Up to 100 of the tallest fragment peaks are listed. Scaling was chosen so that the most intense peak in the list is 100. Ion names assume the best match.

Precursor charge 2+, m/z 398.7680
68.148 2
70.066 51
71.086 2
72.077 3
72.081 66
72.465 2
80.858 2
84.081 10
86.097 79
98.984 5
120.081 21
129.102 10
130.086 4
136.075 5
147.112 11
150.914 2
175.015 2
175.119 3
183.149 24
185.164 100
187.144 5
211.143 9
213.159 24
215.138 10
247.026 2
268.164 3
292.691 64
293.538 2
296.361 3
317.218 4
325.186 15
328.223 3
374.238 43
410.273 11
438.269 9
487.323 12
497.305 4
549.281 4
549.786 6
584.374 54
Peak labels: imm P 70.066, imm V 72.081, imm K-NH3 84.081, imm L/I 86.097, y1-H2O 129.102, y1-NH3 130.086, y1 147.112, internal LP-CO 183.149, a2 185.164, internal LP 211.143, b2 213.159, internal PIG 268.164, y6++ 292.691, y3 317.218, internal PIGG 325.186, y4 374.238, internal PIGGL 438.269, y5 487.323, y6 584.374
First choice: VLPIGGLK, very strong, 99%
PTMs: none
Calculated mass: 795.5218 Da
Precursor mass error: -0.5 ppm
Cleavages seen: 5 of 7
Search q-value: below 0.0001
Protein match: Lon protease (lon, A0ABM5LZH6)
Neutral mass: 795.521 Da

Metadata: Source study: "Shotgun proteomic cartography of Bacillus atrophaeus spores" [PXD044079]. Material from Bacillus atrophaeus ATCC 9372 was analysed. Experimental condition: strain: ATCC 9372; material: spores; extract: SDS-PAGE single band, trypsin digest. The peptides result from digestion with trypsin. Tandem mass spectra were obtained on Q Exactive HF.